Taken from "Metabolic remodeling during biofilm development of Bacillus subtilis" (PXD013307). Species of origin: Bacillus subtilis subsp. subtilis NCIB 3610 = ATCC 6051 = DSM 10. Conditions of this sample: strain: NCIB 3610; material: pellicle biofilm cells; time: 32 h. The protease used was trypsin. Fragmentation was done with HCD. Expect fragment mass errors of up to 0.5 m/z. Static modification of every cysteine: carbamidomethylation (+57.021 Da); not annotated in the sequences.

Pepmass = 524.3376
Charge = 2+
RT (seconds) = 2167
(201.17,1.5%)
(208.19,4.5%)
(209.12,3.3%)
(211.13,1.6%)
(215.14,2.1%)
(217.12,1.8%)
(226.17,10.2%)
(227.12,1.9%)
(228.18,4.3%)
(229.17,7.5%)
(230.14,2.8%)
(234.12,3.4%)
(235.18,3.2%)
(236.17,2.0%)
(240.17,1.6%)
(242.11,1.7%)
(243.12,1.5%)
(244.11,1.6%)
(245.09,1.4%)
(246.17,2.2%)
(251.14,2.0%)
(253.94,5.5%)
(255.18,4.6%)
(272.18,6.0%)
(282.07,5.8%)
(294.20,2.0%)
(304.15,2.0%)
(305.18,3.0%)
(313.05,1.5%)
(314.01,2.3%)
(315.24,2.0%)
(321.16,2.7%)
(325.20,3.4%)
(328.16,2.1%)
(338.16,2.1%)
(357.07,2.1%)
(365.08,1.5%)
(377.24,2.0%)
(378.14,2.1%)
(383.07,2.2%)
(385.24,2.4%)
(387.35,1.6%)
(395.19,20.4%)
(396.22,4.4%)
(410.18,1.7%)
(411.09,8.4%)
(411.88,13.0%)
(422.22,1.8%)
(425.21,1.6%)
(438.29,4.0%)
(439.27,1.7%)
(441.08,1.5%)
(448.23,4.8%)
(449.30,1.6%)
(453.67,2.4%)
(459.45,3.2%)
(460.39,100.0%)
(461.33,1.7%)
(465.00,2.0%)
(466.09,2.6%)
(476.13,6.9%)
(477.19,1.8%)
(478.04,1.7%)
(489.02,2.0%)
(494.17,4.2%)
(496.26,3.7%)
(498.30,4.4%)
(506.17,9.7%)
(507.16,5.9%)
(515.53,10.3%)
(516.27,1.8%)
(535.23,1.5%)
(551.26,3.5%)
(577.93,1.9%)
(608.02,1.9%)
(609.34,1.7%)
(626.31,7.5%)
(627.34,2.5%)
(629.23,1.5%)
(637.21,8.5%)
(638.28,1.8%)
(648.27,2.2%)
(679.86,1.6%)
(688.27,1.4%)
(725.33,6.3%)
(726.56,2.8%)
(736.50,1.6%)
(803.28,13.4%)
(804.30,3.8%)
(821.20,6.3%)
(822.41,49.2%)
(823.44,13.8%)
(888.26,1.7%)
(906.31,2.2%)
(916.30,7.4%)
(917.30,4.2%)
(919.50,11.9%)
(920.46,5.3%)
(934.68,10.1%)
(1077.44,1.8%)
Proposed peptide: KPPVQLIPR
Chance of being right: 0.99
Other possibilities: none
Modified residues: none
Elemental formula: C49H86N14O11
Mass error: +0.6 ppm
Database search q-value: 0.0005
Protein: Pulcherriminic acid synthase (cypX, O34926)
Protein positions: 277-285
Taxon: Bacillus subtilis
Observed mass: 1046.661 Da
Peptide ends: one end was not made by the enzyme
Order not shown by the fragments: P8-R9
What each peak is: 272.18 [y2], 385.24 [y3], 498.30 [y4], 626.31 [y5], 725.33 [y6], 822.41 [y7], 411.88 [y7++], 919.50 [y8], 460.39 [y8++], 226.17 [b2], 208.19 [b2-H2O], 305.18 [b3-H2O], 515.53 [precursor-H2O++], 627.34 [y5 M+1], 823.44 [y7 M+1], 920.46 [y8 M+1]